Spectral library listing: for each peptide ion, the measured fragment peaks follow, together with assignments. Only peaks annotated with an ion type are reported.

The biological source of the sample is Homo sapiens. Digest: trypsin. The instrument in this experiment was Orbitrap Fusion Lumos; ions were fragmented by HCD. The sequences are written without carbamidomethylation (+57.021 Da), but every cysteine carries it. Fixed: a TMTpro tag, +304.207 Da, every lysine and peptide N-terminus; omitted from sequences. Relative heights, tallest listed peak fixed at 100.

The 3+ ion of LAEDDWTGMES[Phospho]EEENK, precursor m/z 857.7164
159.091	54	imm. W
305.214	21	whole tag
418.298	21	b1
451.319	82	y1
489.335	17	b2
565.362	55	y2
618.377	15	b3
676.392	9	y3-H2O
694.403	43	y3
733.403	23	b4
823.445	22	y4
848.429	100	b5
1021.508	15	y6-H3PO4
1034.508	25	b6
1117.540	10	b7-H2O
1135.554	22	b7
1150.550	17	y7-H3PO4
1151.553	17	y7-H3PO4 M+1
1192.577	24	b8
1193.578	35	b8 M+1
Certainty: very strong, 99%

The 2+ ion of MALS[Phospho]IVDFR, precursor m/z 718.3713
120.081	2	imm. F
175.119	6	y1
305.160	4	y2-NH3
305.214	2	whole tag
322.187	68	y2
408.259	2	a1
436.255	7	b1
437.214	2	y3
507.292	5	b2
620.375	4	b3
649.366	3	y5
669.381	100	precursor-H3PO4++
689.397	6	b4-H3PO4
802.480	5	b5-H3PO4
901.548	4	b6-H3PO4
902.507	5	y8-H3PO4
1016.574	32	b7-H3PO4
Certainty: very strong, 99%

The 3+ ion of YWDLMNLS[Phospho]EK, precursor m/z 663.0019
136.075	6	imm. Y
159.091	6	imm. W
246.090	8	MN internal
305.214	11	whole tag
381.737	8	y4-H3PO4++
438.757	7	y5-H3PO4++
451.319	62	y1
468.277	24	b1
562.352	9	y2-H2O
580.361	16	y2
649.383	34	y3-H3PO4
654.355	6	b2
747.360	10	y3
762.466	11	y4-H3PO4
769.383	100	b3
854.470	6	a4
876.508	11	y5-H3PO4
882.466	84	b4
1013.506	20	b5
1127.550	15	b6
1128.550	17	b6 M+1
Certainty: very strong, 99%